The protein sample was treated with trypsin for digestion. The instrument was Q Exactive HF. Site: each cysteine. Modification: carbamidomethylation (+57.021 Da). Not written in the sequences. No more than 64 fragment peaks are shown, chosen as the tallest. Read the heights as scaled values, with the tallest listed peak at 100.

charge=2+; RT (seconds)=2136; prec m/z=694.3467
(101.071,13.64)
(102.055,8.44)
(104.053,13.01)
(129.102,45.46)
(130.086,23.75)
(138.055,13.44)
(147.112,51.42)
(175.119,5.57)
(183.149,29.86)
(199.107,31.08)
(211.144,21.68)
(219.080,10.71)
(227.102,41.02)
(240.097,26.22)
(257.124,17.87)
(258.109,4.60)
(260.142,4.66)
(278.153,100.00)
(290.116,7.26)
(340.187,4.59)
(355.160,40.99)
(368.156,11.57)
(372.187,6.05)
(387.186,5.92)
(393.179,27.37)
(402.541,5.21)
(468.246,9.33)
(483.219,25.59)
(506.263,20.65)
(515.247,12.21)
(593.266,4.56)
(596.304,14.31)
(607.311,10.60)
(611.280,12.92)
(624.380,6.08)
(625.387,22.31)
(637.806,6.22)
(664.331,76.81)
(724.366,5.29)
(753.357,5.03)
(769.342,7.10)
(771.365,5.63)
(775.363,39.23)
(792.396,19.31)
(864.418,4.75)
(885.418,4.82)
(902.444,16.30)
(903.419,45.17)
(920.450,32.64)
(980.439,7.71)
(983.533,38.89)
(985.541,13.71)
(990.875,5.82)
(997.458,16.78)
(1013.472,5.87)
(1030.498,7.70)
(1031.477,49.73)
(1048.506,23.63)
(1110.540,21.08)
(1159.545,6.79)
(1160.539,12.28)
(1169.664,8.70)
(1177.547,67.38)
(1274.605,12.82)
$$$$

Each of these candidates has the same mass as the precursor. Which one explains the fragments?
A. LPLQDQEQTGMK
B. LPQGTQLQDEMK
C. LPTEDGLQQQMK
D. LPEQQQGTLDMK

Option: D; peptide: LPEQQQGTLDMK.

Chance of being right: 0.99
Annotation: 278.153 (y2); 664.331 (y6); 1177.547 (y10); 147.112 (y1); 1031.477 (y9-NH3); 129.102 (y1-H2O); 903.419 (y8-NH3); 227.102 (internal-PE); 355.160 (internal-PEQ); 775.363 (y7-NH3); 920.450 (y8); 199.107 (internal-PE-CO); 183.149 (a2); 393.179 (y3); 240.097 (internal-EQ-H2O); 483.219 (internal-PEQQ); 130.086 (y1-NH3); 1048.506 (y9); 211.144 (b2); 1110.540 (b10); 506.263 (y4); 792.396 (y7); 257.124 (internal-QQ); 902.444 (y8-H2O); 596.304 (b5); 101.071 (imm(Q)); 104.053 (imm(M)); 611.280 (internal-PEQQQ); 1274.605 (y11); 607.311 (y5); 468.246 (b4); 102.055 (imm(E)); 1030.498 (y9-H2O); 1159.545 (y10-H2O); 637.806 (y11++); 387.186 (internal-GTLD); 724.366 (b6); 864.418 (b8-H2O); 260.142 (y2-H2O); 258.109 (internal-EQ); 340.187 (b3)